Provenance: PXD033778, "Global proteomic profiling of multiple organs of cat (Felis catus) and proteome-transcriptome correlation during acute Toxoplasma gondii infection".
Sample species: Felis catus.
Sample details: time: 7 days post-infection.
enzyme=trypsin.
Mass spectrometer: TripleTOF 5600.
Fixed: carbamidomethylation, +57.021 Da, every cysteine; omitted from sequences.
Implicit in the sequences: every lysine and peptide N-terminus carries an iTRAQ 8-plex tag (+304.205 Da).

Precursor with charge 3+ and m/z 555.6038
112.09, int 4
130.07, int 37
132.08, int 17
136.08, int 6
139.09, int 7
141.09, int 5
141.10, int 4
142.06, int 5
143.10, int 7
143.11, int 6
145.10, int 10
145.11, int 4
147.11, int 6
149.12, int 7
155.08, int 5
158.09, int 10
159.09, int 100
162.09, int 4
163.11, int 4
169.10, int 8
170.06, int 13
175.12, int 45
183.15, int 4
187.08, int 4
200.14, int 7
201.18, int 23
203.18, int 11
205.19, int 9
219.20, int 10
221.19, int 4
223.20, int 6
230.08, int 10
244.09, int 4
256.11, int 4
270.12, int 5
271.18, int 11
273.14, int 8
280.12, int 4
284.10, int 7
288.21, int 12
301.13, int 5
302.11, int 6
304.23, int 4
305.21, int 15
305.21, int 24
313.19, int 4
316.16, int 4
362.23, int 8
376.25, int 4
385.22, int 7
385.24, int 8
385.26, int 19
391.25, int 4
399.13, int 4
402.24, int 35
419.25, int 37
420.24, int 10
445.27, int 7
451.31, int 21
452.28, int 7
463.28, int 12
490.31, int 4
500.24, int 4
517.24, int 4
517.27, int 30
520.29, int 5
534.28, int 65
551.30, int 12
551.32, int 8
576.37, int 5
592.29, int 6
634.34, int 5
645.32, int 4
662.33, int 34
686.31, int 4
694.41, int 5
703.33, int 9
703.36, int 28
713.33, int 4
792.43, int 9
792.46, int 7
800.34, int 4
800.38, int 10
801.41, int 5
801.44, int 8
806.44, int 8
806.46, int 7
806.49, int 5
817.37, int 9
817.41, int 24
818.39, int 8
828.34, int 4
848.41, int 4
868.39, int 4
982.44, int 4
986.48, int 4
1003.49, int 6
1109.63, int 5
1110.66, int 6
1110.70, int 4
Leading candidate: NDQWNWDNIR - confident, 99%
Modifications: only the fixed ones | Chemical formula: C66[13C]7H105N22[15N]O22 | Calculated monoisotopic mass: 1663.8010 Da | Species: Felis catus | Residues whose order the peaks leave open: none
What each peak is:
y1	175.12
y2	288.21
y3	402.24
y4	517.27
y5	703.36
y6	817.41
y7	1003.49
b1	419.25
b2	534.28
b3	662.33
b4	848.41
y1-NH3	158.09
y2-NH3	271.18
y3-NH3	385.22
y4-NH3	500.24
y6-NH3	800.38
b3-NH3	645.32
a3	634.34
internal DN	230.08
internal WD	302.11
imm. R-NH3	112.09
imm. W	159.09
tag ion	305.21